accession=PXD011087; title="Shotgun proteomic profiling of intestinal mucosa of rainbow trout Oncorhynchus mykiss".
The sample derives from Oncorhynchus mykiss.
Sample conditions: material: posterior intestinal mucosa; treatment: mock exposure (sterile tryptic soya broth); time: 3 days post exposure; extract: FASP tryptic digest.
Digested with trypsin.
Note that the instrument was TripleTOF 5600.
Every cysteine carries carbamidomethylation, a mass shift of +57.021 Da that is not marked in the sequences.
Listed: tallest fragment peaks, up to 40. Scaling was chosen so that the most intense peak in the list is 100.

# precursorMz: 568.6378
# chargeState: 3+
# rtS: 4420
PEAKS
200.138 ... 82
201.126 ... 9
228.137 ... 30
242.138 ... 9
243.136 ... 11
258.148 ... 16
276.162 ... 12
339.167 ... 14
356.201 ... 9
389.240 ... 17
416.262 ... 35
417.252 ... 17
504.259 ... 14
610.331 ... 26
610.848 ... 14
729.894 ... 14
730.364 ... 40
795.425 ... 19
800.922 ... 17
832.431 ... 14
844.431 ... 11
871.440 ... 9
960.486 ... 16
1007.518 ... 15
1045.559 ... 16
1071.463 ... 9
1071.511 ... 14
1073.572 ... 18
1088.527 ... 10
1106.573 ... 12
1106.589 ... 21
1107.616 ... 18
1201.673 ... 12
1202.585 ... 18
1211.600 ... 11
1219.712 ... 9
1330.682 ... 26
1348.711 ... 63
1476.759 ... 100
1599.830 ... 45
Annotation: {"y3 +LEK": 389.240, "y8": 1007.518, "y8^2+": 504.259, "y9 +V": 1106.589, "y10^2+ +L": 610.331, "y11 +E": 1348.711, "y12 +Q": 1476.759, "y13^2+ +L": 795.425, "b2 +NL": 228.137, "y2-H2O": 258.148, "y10-H2O": 1201.673, "y11-H2O": 1330.682, "y12-H2O^2+": 729.894, "y12-NH3^2+": 730.364, "b3-NH3": 339.167, "a2": 200.138, "internal EL": 243.136}
Top candidate: NLQELVDRFEALEK, 99%
Molecular formula: C75H122N20O25 | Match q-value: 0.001 | Stretches of unproven order: D7-A11, L12-K14